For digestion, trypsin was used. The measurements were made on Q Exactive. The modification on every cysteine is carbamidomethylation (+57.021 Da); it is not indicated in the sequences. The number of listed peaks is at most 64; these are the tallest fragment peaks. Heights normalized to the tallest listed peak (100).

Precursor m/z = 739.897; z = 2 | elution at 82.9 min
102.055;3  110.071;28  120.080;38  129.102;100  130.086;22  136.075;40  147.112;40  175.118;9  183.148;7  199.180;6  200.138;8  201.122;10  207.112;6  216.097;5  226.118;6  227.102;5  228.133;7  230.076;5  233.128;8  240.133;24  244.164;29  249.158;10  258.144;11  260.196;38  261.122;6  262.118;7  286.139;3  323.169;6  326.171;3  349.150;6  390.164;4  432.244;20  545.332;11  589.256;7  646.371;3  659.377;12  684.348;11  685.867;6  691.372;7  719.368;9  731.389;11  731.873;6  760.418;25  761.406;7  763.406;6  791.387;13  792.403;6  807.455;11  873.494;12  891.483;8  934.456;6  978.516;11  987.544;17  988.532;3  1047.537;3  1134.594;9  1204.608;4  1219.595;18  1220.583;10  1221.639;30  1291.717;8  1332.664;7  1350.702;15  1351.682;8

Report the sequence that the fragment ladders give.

For the precursor at m/z 739.897 in charge state 2+, the neutral mass is 1477.779 Da.

y series, C-terminal end first, starting from the mass of water plus a proton (19.018):
y1 147.112: +128.094 = K
y2 260.196: +113.084 = L/I
y4 432.244: +172.048 = maybe D + G; order not shown
y5 545.332: +113.088 = L/I
y6 659.377: +114.045 = N
y7 760.418: +101.041 = T
y8 873.494: +113.076 = L/I
y9 987.544: +114.050 = N
y10 1134.594: +147.050 = F
y11 1221.639: +87.045 = S
MH+ - last y ion: 257.15 = maybe E + K, or R + T; order not shown

Reading the b ions from the N-terminus, with a proton (1.007) as the start:
b2 258.144: +257.137 = maybe E + K, or R + T; order not shown
b? 719.368: +461.224 = residues not identified by this step
b? 934.456: +215.088 = maybe N + T, or Q + S; order not shown
b? 1047.537: +113.081 = L/I
b? 1219.595: +172.058 = maybe D + G; order not shown
b? 1332.664: +113.069 = L/I
Gap between the last b ion and the whole peptide (MH+, less water): 128.11 = K

Putting the steps together: <257.137>SFNLTNL<172.058>LK. This is not a full sequence. I and L are not distinguished.

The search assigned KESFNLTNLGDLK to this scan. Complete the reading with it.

257.137: KE, 257.138 by calculation
172.058: GD, 172.048 by calculation
The peptide's calculated mass is 1477.778 Da.

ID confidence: confident, 99%
Fragment assignments:
102.055 imm E
120.080 imm F
129.102 y1-H2O
130.086 y1-NH3
147.112 y1
200.138 int NL-CO
216.097 int TN
228.133 int NL
240.133 b2-H2O
258.144 b2
260.196 y2
262.118 int FN
286.139 int LGD
349.150 int SFN
432.244 y4
545.332 y5
589.256 b5-NH3
659.377 y6
691.372 a6
719.368 b6
731.389 precursor-NH3²⁺
760.418 y7
873.494 y8
934.456 b8
987.544 y9
1047.537 b9
1134.594 y10
1204.608 y11-NH3
1219.595 b11
1221.639 y11
1332.664 b12
1350.702 y12